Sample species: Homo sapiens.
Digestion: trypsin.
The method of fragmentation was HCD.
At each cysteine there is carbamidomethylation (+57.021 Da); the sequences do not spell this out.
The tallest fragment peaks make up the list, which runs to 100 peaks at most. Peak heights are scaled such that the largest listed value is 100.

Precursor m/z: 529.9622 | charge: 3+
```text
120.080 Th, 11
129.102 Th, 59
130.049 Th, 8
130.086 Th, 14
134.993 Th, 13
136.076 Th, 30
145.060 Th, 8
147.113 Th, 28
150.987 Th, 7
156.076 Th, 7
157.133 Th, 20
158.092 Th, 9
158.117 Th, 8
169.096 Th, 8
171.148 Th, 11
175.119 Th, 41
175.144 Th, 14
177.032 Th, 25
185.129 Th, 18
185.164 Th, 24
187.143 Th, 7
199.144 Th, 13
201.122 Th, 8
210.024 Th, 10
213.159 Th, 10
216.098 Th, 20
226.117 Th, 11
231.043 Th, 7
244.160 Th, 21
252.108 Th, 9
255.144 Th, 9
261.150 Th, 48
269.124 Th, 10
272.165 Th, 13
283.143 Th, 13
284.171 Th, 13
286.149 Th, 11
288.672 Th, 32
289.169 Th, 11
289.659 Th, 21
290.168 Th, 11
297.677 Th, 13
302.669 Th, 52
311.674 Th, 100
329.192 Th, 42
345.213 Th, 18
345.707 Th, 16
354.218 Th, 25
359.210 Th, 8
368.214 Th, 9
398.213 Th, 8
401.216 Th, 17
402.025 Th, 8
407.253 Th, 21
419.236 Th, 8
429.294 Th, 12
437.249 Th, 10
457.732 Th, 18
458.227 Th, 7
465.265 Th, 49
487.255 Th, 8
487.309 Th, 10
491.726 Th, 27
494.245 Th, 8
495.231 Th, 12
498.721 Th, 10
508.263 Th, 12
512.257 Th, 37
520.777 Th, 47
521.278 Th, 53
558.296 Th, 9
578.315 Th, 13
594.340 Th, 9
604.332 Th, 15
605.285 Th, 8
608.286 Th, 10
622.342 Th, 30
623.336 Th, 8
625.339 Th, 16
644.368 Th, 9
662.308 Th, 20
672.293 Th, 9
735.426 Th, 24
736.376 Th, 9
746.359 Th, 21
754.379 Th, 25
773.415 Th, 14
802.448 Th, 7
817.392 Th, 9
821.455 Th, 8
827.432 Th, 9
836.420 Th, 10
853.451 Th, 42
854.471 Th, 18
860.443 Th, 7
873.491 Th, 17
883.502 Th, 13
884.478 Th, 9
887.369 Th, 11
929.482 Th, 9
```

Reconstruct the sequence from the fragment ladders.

Neutral mass 1586.865 Da (precursor m/z 529.9622, 3+).

y ladder, read from the C-terminal end, beginning with water plus a proton (19.018):
y1 147.113: +128.095 = K
y2 284.171: +137.058 = H
y3 398.213: +114.042 = N
y4 512.257: +114.044 = N
y5 625.339: +113.082 = L/I
y6 754.379: +129.040 = E
y7 853.451: +99.072 = V
From the last y ion to the whole peptide (MH+): 734.42 = a gap of unknown composition

b series, read from the N-terminus, beginning at a proton (1.007):
b? 407.253: +406.246 = a gap of unknown composition
b? 622.342: +215.089 = tentatively N + T, or Q + S, order unknown
b? 735.426: +113.084 = L/I

These singly charged ions give only part of the sequence: [gap 406.246][gap 215.089]LVELNNHK. Any L could be I.

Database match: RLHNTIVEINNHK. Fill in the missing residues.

406.246 Da is RLH, whose residues add up to 406.244.
215.089 Da is NT, whose residues add up to 215.091.
Calculated mass 1586.864 Da; observed 1586.865 Da.

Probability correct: 99%
Interpreted peaks: y1-H2O at 129.102; y1-NH3 at 130.086; y1 at 147.113; b4++ at 261.150; y2 at 284.171; b5-H2O++ at 302.669; b5++ at 311.674; b6-H2O++ at 359.210; b6++ at 368.214; y3 at 398.213; b3 at 407.253; y4-H2O at 494.245; y4-NH3 at 495.231; y4 at 512.257; b5-H2O at 604.332; b5 at 622.342; y5 at 625.339; b6 at 735.426; y6-H2O at 736.376; y6 at 754.379; y7-NH3 at 836.420; y7 at 853.451